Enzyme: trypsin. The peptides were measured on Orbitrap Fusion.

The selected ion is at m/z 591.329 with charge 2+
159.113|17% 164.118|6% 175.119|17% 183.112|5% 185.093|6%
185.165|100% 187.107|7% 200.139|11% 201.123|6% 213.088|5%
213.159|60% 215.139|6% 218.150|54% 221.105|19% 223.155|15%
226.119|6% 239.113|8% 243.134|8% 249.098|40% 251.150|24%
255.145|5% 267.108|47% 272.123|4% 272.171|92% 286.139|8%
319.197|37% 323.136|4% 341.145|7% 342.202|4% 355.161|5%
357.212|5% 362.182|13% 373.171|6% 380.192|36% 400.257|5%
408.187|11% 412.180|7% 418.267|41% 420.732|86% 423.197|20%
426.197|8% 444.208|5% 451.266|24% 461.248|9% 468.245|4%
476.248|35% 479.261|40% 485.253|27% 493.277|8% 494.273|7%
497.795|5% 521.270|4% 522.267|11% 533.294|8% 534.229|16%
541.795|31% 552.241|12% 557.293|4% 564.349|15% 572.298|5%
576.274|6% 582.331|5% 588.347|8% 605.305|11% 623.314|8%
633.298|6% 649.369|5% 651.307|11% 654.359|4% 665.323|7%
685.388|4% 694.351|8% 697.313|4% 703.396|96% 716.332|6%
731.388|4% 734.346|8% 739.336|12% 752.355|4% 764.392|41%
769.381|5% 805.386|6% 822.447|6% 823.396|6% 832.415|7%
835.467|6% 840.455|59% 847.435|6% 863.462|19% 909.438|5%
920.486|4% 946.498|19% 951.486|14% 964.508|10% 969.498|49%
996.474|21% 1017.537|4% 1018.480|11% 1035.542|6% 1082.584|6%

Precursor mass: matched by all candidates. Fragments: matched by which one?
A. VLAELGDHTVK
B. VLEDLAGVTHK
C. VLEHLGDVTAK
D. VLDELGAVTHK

Answer: C
Per candidate, the matched b and y ions number 6 for A, 9 for B, 19 for C and 6 for D.

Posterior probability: 99%
What each peak is: y2 +AK = 218.150; y3 +T = 319.197; y4 +V = 418.267; y5 +D = 533.294; y7 +LG = 703.396; y8 +H = 840.455; y8++ = 420.732; y9 +E = 969.498; y9++ = 485.253; y10 +L = 1082.584; y10++ = 541.795; b2 +VL = 213.159; b3 +E = 342.202; b4 +H = 479.261; b6 +LG = 649.369; b7 +D = 764.392; b8 +V = 863.462; b9 +T = 964.508; b10 +A = 1035.542; y2-H2O = 200.139; y2-NH3 = 201.123; y4-H2O = 400.257; y6-H2O = 572.298; y7-H2O = 685.388; y8-H2O = 822.447; y9-H2O = 951.486; y9-H2O++ = 476.248; b4-H2O = 461.248; b9-H2O = 946.498; b10-H2O = 1017.537; a2 = 185.165; a4 = 451.266; a8 = 835.467; internal-LE-CO = 215.139; internal-HL-CO = 223.155; internal-EH-CO = 239.113; internal-LE = 243.134; internal-EH-H2O = 249.098; internal-HL = 251.150; internal-EH = 267.108; internal-GDV = 272.123; internal-LGD = 286.139; internal-LEH-H2O = 362.182; internal-GDVT = 373.171; internal-LEH = 380.192; internal-HLGD = 423.197; internal-LEHL = 493.277